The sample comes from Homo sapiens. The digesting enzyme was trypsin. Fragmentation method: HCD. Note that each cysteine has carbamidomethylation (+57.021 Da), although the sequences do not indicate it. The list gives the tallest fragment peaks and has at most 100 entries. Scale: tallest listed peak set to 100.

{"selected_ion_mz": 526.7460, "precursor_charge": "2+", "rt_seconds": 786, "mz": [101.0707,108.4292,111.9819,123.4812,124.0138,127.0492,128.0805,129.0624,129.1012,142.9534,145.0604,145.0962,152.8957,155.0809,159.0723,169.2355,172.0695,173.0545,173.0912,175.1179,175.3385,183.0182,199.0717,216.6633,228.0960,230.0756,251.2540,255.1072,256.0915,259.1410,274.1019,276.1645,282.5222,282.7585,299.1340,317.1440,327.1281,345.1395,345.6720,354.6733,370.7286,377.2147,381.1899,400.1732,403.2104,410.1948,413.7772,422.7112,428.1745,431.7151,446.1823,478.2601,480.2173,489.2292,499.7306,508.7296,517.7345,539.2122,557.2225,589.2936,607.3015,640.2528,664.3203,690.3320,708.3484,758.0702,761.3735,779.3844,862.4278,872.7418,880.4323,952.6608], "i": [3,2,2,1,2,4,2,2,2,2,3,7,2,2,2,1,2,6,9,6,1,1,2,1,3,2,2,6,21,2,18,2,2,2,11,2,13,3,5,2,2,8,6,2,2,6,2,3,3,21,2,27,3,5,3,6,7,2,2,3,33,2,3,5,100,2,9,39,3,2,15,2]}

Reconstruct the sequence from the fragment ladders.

Since the precursor at m/z 526.7460 has charge 2+, its neutral mass is 1051.477 Da.

With water plus a proton (19.018) as the starting point, the y ladder from the C-terminus reads:
y1 175.1179: +156.1001 = R
y2 276.1645: +101.0466 = T
y3 377.2147: +101.0502 = T
y4 478.2601: +101.0454 = T
y5 607.3015: +129.0414 = E
y6 708.3484: +101.0469 = T
y7 779.3844: +71.0360 = A
y8 880.4323: +101.0479 = T
From the last y ion up to MH+: 172.05 = a gap that could be D + G

Series: b; read from: N-terminus; start: a proton (1.007):
b2 173.0545: +172.0472 = a gap that could be D + G
b3 274.1019: +101.0474 = T
b4 345.1395: +71.0376 = A
b5 446.1823: +101.0428 = T

So far the sequence reads (172.0472 Da)TATETTTR, with masses in place of the unread parts.

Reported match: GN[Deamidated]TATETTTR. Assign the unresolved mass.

172.0472: GN[Deamidated], 172.048 by calculation
The whole peptide comes to 1051.478 Da, against 1051.477 measured.

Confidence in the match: 99%
Assigned peaks: a2+ = 145.0604, internal TA-CO = 145.0962, internal TA-H2O = 155.0809, b2+ = 173.0545, internal TA = 173.0912, y1+ = 175.1179, b3-H2O+ = 256.0915, y2-NH3+ = 259.1410, b3+ = 274.1019, y2+ = 276.1645, a4+ = 317.1440, b4-H2O+ = 327.1281, b4+ = 345.1395, y6-H2O++ = 345.6720, y6++ = 354.6733, y3+ = 377.2147, y7-H2O++ = 381.1899, b5-H2O+ = 428.1745, y8-H2O++ = 431.7151, b5+ = 446.1823, y4+ = 478.2601, y9-H2O++ = 489.2292, precursor-H2O++ = 517.7345, b6-H2O+ = 557.2225, y5-H2O+ = 589.2936, y5+ = 607.3015, y6-H2O+ = 690.3320, y6+ = 708.3484, y7-H2O+ = 761.3735, y7+ = 779.3844, y8-H2O+ = 862.4278, y8+ = 880.4323